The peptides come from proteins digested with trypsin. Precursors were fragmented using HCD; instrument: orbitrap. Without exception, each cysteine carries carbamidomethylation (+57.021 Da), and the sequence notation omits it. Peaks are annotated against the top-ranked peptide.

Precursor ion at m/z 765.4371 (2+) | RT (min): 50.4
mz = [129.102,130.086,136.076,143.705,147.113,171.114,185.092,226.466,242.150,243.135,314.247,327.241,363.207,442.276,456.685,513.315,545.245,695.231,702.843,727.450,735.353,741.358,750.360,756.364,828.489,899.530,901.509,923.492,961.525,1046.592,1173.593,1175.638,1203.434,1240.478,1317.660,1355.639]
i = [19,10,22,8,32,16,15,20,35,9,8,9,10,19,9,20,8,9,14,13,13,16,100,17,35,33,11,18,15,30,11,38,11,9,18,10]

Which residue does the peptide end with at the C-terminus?
Arginine (R).

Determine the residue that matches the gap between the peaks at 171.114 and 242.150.
Difference 71.036, in line with alanine (A) (residue mass 71.037).

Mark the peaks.
mz,ion
1175.638,y(11)
828.489,y(8)
242.150,b(3)
899.530,y(9)
1046.592,y(10)
513.315,y(5)
442.276,y(4)
171.114,b(2)
727.450,y(7)

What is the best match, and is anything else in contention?
IGAIEFATTIAPGLR, probability 99%

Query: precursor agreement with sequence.
-1.1 ppm, based on a calculated m/z of 765.4379.

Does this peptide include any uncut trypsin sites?
None were missed.